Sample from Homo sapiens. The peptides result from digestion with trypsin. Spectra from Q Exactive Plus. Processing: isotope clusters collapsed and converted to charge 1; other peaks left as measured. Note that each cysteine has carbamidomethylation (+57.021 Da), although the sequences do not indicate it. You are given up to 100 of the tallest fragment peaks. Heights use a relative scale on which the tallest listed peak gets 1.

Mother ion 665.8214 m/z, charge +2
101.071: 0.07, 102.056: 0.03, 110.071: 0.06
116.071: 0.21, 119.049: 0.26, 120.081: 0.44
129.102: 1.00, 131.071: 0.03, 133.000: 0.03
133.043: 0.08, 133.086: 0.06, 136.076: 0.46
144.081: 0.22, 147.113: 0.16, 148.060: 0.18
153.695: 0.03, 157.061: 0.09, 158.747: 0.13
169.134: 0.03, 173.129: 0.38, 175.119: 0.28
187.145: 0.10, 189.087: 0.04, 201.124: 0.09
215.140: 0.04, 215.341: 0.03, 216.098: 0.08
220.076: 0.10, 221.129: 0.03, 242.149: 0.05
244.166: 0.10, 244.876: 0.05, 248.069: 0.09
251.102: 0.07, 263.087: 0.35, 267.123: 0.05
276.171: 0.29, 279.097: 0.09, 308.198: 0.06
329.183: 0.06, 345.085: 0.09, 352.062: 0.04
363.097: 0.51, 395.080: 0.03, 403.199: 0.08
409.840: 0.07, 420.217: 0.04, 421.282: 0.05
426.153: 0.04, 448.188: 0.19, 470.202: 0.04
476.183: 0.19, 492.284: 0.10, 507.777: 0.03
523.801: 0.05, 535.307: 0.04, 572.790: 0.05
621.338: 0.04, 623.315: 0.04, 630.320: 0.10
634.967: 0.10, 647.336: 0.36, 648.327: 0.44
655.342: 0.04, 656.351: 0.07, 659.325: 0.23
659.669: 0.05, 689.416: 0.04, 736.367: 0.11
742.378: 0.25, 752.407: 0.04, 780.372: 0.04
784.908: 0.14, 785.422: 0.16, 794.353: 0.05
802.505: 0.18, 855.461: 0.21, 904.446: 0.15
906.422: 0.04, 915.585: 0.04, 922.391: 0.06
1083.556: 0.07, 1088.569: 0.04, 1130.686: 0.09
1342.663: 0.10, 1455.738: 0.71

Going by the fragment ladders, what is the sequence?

The precursor appears at m/z 665.8214 with charge 2+; its neutral mass is 1329.628 Da.

The y ions, taken from the C-terminus, build up from water plus a proton (19.018):
y1 116.071: +97.053 = P
y2 244.166: +128.095 = K
y4 492.284: +248.118 = a gap consistent with F + T
y5 655.342: +163.058 = Y
y6 742.378: +87.036 = S
y7 855.461: +113.083 = L/I
MH+ minus the last y ion: 475.17 = an open gap

Here is the b series, read from the N-terminus and starting from a proton (1.007):
b2 248.069: +247.062 = a gap consistent with C(+57.02) + S
b3 363.097: +115.028 = D
b4 476.183: +113.086 = L/I

Putting the steps together: <gap 247.062>DLLSY<gap 248.118>KP. This is not a full sequence. Any L could be I.

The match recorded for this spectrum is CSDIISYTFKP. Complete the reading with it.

C(+57.02)S weighs 247.063, for the gap of 247.062.
TF weighs 248.116, for the gap of 248.118.
Calculated mass 1329.627 Da; observed 1329.628 Da.

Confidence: near certain
Assigned peaks: y1+ at 116.071 | y2+ at 244.166 | y4+ at 492.284 | y5+ at 655.342 | y6+ at 742.378 | y7+ at 855.461 | b2+ at 248.069 | b3+ at 363.097 | b4+ at 476.183 | b3-H2O+ at 345.085 | b8-H2O+ at 922.391 | a1+ at 133.043 | a2+ at 220.076 | a4+ at 448.188 | imm(F) at 120.081 | imm(Y) at 136.076